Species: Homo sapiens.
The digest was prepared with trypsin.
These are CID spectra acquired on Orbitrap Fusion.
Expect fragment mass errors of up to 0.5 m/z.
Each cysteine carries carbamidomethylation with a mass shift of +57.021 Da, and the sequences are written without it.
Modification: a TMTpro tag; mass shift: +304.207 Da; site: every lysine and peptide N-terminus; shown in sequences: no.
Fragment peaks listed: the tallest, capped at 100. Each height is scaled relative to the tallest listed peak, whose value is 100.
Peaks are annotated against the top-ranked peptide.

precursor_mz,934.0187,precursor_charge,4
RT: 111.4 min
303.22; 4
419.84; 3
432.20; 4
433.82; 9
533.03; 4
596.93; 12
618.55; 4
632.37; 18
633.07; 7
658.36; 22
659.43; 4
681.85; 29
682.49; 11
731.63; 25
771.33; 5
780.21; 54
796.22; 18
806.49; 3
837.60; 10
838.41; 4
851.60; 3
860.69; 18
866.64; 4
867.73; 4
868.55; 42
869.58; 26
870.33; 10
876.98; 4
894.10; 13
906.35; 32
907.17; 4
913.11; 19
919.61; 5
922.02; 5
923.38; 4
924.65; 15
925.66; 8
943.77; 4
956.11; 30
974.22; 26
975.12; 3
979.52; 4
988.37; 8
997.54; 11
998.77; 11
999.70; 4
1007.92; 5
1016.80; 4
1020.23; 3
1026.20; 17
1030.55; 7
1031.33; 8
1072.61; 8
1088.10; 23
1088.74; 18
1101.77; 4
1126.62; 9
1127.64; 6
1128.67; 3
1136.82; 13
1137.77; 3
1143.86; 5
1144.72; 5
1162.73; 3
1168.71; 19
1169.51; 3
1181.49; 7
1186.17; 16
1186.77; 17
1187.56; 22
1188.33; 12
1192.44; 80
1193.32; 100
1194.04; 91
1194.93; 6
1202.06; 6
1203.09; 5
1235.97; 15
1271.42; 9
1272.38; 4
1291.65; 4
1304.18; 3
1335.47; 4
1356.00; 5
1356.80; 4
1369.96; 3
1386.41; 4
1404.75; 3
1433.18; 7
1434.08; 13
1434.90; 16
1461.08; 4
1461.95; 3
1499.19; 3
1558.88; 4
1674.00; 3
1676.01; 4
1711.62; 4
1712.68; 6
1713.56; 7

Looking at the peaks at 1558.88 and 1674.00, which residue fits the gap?
It works out to 115.12, which fits aspartate (D) (residue mass 115.03).

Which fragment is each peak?
- 303.22: y2
- 432.20: y3
- 658.36: y5
- 771.33: y6
- 868.55: y7
- 997.54: y8
- 1126.62: y9
- 1558.88: y10
- 780.21: y10(2+)
- 1674.00: y11
- 837.60: y11(2+)
- 894.10: y12(2+)
- 943.77: y13(2+)
- 1136.82: y16(2+)
- 1186.17: y17(2+)
- 1235.97: y18(2+)
- 1271.42: y19(2+)
- 1335.47: y20(2+)
- 866.64: b2
- 433.82: b2(2+)
- 533.03: b4(2+)
- 596.93: b5(2+)
- 632.37: b6(2+)
- 681.85: b7(2+)
- 731.63: b8(2+)
- 796.22: b9(2+)
- 860.69: b10(2+)
- 924.65: b11(2+)
- 974.22: b12(2+)
- 1030.55: b13(2+)
- 1088.10: b14(2+)
- 913.11: b16(3+)
- 956.11: b17(3+)
- 1026.20: b19(3+)
- 979.52: y8-H2O
- 659.43: y5 13C
- 869.58: y7 13C
- 1127.64: y9 13C

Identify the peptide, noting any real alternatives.
KEPTQAVVEEQVLDKEEPLPEEQR
Estimated probability: 99%

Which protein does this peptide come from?
Band 4.1-like protein 2 (EPB41L2, O43491), residues 100 to 123.

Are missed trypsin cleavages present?
Uncut after K1 and K15; total 2.